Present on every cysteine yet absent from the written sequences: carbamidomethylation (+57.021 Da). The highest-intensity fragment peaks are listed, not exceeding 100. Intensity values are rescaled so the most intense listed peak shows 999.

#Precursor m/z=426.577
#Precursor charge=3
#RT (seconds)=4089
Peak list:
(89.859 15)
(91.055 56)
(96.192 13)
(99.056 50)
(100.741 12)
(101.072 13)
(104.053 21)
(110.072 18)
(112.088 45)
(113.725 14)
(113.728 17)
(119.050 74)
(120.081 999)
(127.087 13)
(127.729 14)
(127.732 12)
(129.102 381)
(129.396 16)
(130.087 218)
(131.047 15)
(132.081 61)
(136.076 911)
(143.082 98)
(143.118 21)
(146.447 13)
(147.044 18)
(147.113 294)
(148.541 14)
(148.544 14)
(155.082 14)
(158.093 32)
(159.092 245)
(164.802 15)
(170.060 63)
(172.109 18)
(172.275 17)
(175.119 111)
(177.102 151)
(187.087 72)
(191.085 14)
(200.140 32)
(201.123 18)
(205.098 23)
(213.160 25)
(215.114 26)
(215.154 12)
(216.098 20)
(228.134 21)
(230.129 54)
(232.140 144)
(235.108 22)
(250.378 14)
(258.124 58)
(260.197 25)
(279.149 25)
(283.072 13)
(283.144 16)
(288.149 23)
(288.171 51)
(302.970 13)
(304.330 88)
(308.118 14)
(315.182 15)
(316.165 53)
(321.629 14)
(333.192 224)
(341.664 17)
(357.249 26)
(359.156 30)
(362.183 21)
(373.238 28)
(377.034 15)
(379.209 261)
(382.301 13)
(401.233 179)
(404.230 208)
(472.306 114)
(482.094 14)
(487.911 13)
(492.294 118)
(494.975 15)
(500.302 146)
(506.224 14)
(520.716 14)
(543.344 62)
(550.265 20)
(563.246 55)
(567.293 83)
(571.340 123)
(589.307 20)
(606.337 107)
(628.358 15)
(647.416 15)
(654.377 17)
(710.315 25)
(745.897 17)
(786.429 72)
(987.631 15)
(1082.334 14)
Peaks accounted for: imm(M) at 104.053, imm(R-NH3) at 112.088, imm(F) at 120.081, y1-NH3 at 158.093, y1 at 175.119, y2-NH3 at 215.114, y2 at 232.140, b2 at 288.149, y3-NH3 at 362.183, a3 at 373.238, y3 at 379.209, b3 at 401.233, a4 at 472.306, y4 at 492.294, b4 at 500.302, a5 at 543.344, b5 at 571.340, y5-NH3 at 589.307, y5 at 606.337, b6-H2O at 654.377, b7 at 786.429
Best candidate: RMLVATNLFGR, secure, 99%
Molecular formula: C56H96N18O14S
Observed mass: 1276.709 Da
Stretches of unproven order: R1-M2
Another precursor seems to contribute: GFKDDFYAWK/3 at m/z 426.21, with y1 at 147.113, b2 at 205.098, b3 at 333.192, y3 at 404.230, b5 at 563.246, y4 at 567.293, b6 at 710.315

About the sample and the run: The digest was prepared with trypsin. The spectra were recorded on Q Exactive.